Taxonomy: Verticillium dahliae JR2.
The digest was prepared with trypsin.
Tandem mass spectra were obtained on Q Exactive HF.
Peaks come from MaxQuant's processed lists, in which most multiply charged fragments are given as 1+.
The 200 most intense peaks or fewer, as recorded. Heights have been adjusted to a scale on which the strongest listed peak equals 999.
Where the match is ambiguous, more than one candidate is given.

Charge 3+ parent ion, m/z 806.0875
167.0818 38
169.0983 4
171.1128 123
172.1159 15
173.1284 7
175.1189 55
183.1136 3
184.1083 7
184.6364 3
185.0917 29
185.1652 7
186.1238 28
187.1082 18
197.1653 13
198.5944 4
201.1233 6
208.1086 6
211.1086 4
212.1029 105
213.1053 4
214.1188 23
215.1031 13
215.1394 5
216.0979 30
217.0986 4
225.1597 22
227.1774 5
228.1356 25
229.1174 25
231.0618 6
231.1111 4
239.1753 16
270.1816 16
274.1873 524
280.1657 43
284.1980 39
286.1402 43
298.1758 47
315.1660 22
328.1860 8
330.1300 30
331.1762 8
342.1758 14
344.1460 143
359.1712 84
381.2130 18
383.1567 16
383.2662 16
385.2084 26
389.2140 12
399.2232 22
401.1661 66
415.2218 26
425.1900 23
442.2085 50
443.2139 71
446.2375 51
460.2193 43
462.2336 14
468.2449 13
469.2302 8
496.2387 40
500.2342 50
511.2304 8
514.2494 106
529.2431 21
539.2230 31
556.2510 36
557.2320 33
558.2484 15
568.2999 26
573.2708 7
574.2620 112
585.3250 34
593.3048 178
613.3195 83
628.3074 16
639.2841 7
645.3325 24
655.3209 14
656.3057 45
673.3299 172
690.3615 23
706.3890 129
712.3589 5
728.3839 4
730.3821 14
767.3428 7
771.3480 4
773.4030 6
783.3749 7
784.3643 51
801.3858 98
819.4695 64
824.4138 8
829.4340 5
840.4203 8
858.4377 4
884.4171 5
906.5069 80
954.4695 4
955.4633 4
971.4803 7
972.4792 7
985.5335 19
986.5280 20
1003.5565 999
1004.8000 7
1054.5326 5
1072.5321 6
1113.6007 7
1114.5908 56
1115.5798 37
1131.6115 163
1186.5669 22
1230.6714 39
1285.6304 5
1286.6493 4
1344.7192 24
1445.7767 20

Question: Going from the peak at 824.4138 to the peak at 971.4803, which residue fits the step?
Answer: Measured gap 147.0665 versus residue mass 147.0684: a match to phenylalanine (F).

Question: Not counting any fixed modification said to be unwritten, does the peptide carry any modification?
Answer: No.

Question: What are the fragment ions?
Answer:
  175.12 y1
  274.19 y2
  389.21 y3
  446.24 y4
  593.30 y5
  706.39 y6
  819.47 y7
  906.51 y8
  1003.56 y9
  1131.61 y10
  1230.67 y11
  1344.72 y12
  1445.78 y13
  171.11 b2
  284.20 b3
  399.22 b4
  514.25 b5
  613.32 b6
  824.41 b8
  971.48 b9
  1072.53 b10
  1186.57 b11
  1285.63 b12
  985.53 y9-H2O
  986.53 y9-NH3
  1113.60 y10-H2O
  1114.59 y10-NH3
  381.21 b4-H2O
  496.24 b5-H2O
  1054.53 b10-H2O
  585.33 a6
  167.08 int. PS-H2O
  173.13 int. SL-CO
  183.11 int. SL-H2O
  184.11 int. PN-CO
  185.09 int. PS
  186.12 int. NV-CO
  187.11 int. DV-CO
  201.12 int. SL
  212.10 int. PN
  214.12 int. NV
  215.10 int. DV
  216.10 int. TN
  227.18 int. LL
  228.14 int. VQ
  229.12 int. LD
  231.06 int. DD
  280.17 int. PSL-H2O
  298.18 int. PSL
  315.17 int. TNV
  328.19 int. VLD
  330.13 int. DDV
  342.18 int. NVQ
  344.15 int. LDD
  359.17 int. PNF
  443.21 int. VLDD
  460.22 int. PNFT
  462.23 int. FTNV
  574.26 int. PNFTN
  673.33 int. PNFTNV
  172.12 b2 isotope
  213.11 int. PN isotope
  217.10 int. TN isotope
  972.48 b9 isotope

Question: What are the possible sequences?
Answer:
#1 AVLDDVPNFTNVQPSLLFGDVR 0.99

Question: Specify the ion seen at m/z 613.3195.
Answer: m/z: 613.3195 | Ion: b6 | Description: the first 6 residues (AVLDDV), charge 1+

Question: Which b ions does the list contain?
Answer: b2, b3, b4, b5, b6, b8, b9, b10, b11 and b12.